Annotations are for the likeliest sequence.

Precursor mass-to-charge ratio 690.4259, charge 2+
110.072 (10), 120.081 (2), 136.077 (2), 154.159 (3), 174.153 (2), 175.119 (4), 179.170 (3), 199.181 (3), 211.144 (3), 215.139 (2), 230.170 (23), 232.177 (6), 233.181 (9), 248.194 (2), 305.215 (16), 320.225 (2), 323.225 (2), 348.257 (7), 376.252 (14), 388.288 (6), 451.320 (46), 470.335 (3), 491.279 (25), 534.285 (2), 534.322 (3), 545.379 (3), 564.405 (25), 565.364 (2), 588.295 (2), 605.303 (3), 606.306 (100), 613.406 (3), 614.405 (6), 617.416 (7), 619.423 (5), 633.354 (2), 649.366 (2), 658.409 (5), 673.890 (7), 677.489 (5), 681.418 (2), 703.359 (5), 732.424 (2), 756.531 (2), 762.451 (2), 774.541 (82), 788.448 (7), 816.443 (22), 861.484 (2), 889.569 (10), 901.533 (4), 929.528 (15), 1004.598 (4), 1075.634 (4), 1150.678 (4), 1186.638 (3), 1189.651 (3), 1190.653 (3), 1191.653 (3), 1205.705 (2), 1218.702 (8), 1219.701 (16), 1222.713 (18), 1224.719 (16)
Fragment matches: 211.144 -> internal PL, 305.215 -> intact tag, 348.257 -> a1, 376.252 -> b1, 451.320 -> y1, 491.279 -> b2, 564.405 -> y2, 588.295 -> b3-H2O, 606.306 -> b3, 677.489 -> y3, 681.418 -> precursor-H2O++, 703.359 -> b4, 756.531 -> y4-H2O, 774.541 -> y4, 788.448 -> a5, 816.443 -> b5, 889.569 -> y5, 901.533 -> a6, 929.528 -> b6, 1004.598 -> y6
Call: [TMTpro]-ADDPLLK[TMTpro] - 80%; or [TMTpro]-ADDPIIK[TMTpro] - 20%
I/L variants: identical fragment masses.

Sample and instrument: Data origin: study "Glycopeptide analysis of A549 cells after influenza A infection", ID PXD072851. Recorded for this sample: organism: Homo sapiens; influenza A virus; strain: A549; material: cells; fraction: F14. Cleavage enzyme: trypsin. Fragmentation = HCD.